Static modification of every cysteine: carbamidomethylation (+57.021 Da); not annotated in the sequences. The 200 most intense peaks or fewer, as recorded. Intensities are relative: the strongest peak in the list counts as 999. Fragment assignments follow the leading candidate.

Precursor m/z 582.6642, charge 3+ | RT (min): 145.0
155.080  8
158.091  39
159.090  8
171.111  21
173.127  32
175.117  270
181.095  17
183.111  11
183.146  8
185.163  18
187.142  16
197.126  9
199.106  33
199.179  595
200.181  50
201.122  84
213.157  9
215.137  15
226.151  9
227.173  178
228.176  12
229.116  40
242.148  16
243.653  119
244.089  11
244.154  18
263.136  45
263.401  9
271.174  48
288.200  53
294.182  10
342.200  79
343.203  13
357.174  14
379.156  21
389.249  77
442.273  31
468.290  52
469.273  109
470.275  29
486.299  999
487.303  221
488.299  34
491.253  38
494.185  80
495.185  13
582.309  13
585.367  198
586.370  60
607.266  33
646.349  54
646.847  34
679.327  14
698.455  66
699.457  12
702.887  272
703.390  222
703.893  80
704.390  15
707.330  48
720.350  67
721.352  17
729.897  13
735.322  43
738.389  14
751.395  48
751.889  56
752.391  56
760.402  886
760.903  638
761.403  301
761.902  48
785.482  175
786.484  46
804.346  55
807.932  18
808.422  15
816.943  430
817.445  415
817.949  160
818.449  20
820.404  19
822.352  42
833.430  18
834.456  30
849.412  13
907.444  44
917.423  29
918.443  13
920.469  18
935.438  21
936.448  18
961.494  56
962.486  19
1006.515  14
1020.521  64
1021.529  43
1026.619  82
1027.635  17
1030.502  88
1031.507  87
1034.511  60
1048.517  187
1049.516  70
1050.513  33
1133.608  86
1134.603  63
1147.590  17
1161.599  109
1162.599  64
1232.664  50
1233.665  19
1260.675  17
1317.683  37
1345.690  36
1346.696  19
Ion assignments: 175.117 y1+ | 288.200 y2+ | 389.249 y3+ | 486.299 y4+ | 243.653 y4++ | 585.367 y5+ | 698.455 y6+ | 785.482 y7+ | 1026.619 y9+ | 646.349 y11++ | 702.887 y12++ | 760.402 y13++ | 816.943 y14++ | 227.173 b2+ | 342.200 b3+ | 720.350 b6+ | 833.430 b7+ | 961.494 b8+ | 1048.517 b9+ | 1161.599 b10+ | 1260.675 b11+ | 158.091 y1-NH3+ | 271.174 y2-NH3+ | 468.290 y4-H2O+ | 469.273 y4-NH3+ | 751.395 y13-H2O++ | 751.889 y13-NH3++ | 807.932 y14-H2O++ | 808.422 y14-NH3++ | 1030.502 b9-H2O+ | 199.179 a2+ | 1020.521 a9+ | 1133.608 a10+ | 171.111 internal PT-CO | 173.127 internal SL-CO | 181.095 internal PT-H2O | 183.111 internal SL-H2O | 185.163 internal LV-CO | 187.142 internal TL-CO | 197.126 internal VP | 199.106 internal PT | 201.122 internal SL | 213.157 internal LV | 215.137 internal TL | 229.116 internal LD | 242.148 internal LQ | 357.174 internal DLQ | 379.156 internal LQD[+21.9819] | 494.185 internal DLQD[+21.9819] | 200.181 a2+ isotope | 228.176 b2+ isotope | 244.154 y4++ isotope | 343.203 b3+ isotope | 470.275 y4-NH3+ isotope | 487.303 y4+ isotope | 495.185 internal DLQD[+21.9819] isotope | 586.370 y5+ isotope | 646.847 y11++ isotope | 699.457 y6+ isotope | 703.390 y12++ isotope | 703.893 y12++ 2nd isotope | 704.390 y12++ 3rd isotope | 721.352 b6+ isotope | 752.391 y13-NH3++ isotope | 760.903 y13++ isotope | 761.403 y13++ 2nd isotope | 761.902 y13++ 3rd isotope | 786.484 y7+ isotope | 817.445 y14++ isotope | 817.949 y14++ 2nd isotope | 818.449 y14++ 3rd isotope | 1021.529 a9+ isotope | 1031.507 b9-H2O+ isotope | 1049.516 b9+ isotope | 1050.513 b9+ 2nd isotope | 1134.603 a10+ isotope | 1162.599 b10+ isotope
Top hit: ILDLQDLQSLVPTLR and a sodium ion in place of a proton (+21.982 Da), position not fixed by the fragments
Reliability: 90%
Measured neutral mass: 1744.971 Da

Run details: The digest was prepared with trypsin. For these measurements the instrument was Q Exactive.